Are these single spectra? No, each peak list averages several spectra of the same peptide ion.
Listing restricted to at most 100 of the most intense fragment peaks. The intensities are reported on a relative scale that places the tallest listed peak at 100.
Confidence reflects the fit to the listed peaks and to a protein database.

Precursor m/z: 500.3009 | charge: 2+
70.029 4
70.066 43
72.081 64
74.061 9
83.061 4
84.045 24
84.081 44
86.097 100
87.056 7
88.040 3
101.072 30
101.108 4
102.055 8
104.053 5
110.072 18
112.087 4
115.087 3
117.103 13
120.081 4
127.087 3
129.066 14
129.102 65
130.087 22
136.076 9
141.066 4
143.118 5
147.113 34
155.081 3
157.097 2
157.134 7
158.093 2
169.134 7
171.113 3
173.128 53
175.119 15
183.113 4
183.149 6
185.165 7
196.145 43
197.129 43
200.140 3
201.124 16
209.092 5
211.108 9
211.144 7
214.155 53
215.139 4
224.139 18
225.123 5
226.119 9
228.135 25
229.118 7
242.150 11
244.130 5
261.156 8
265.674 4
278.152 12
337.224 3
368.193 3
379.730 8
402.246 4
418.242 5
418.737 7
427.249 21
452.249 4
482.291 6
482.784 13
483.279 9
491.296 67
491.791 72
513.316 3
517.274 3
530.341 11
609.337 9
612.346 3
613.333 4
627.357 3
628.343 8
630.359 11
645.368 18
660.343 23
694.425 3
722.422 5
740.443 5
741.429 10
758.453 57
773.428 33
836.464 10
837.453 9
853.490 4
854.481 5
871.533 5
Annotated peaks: 147.113: y1 +K, 261.156: y2 +N, 530.341: y4 +RL, 265.674: y4^2, 645.368: y5 +D, 758.453: y6 +L, 379.730: y6^2, 871.533: y7 +I, 242.150: b2 +QI, 853.490: b7, 427.249: b7^2, 129.102: y1-H2O, 130.087: y1-NH3, 244.130: y2-NH3, 513.316: y4-NH3, 627.357: y5-H2O, 628.343: y5-NH3, 740.443: y6-H2O, 741.429: y6-NH3, 224.139: b2-H2O, 225.123: b2-NH3, 337.224: b3-H2O, 452.249: b4-H2O, 609.337: b5-NH3, 722.422: b6-NH3, 836.464: b7-NH3, 418.242: b7-H2O^2, 418.737: b7-NH3^2, 101.072: a1, 214.155: a2, 491.296: precursor-H2O^2, 491.791: precursor-NH3^2, 200.140: internal LN-CO, 201.124: internal LD-CO, 228.135: internal LN, 229.118: internal LD, 84.045: immonium Q-NH3, 84.081: immonium K-NH3, 86.097: immonium L/I, 87.056: immonium N, 88.040: immonium D, 101.108: immonium K, 112.087: immonium R-NH3, 837.453: b7-NH3 isotope
Peptide call: QILDRLNK
Certainty: 99%
Modifications: none | Share of listed intensity explained: 59% | Species: Escherichia coli

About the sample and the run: The sample comes from Escherichia coli. Fragment ions were generated by HCD.